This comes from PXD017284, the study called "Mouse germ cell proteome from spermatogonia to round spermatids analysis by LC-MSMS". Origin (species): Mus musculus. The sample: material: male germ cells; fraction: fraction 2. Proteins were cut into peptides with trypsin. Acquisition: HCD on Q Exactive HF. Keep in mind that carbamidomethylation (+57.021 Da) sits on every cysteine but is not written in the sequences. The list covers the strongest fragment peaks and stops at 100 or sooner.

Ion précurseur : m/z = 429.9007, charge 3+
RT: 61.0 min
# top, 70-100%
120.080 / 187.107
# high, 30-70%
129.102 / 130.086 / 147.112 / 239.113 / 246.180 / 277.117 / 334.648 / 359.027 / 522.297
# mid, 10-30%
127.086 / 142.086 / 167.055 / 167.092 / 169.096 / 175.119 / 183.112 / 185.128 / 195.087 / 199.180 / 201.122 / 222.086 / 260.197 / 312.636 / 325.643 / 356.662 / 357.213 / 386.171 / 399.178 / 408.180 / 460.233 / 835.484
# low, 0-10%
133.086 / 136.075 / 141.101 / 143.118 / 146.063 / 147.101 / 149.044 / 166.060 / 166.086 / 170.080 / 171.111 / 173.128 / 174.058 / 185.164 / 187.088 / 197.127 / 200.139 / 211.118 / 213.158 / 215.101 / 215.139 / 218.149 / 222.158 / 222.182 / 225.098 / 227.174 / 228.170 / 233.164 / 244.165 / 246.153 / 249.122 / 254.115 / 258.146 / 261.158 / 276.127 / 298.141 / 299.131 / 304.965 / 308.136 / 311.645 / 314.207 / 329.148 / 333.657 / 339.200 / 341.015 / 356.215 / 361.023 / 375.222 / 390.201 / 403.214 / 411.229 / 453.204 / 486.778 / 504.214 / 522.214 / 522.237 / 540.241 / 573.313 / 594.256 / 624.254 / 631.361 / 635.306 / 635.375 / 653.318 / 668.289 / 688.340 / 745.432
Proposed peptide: DVTHSIIFEVK 0.99
PTMs: none; Molecular formula: C59H94N14O18; Calculated mass: 1286.6871 Da; Precursor error: -5.3 ppm; Matched intensity: 39%; Cleavages seen: 9 of 10; Organism: Mus musculus; Precursor neutral mass: 1286.680 Da; Order not shown by the fragments: D1-V2
Marked peaks: 120.080 imm. F; 129.102 y1-H2O; 130.086 y1-NH3; 147.112 y1; 187.107 a2; 215.101 b2; 228.170 y2-H2O; 246.180 y2; 298.141 b3-H2O; 314.207 int SII; 357.213 y3-H2O; 375.222 y3; 390.201 int IFE; 453.204 b4; 486.778 y8++; 522.237 b5-H2O; 522.297 y4; 540.241 b5; 635.306 b6-H2O; 635.375 y5; 653.318 b6; 835.484 y7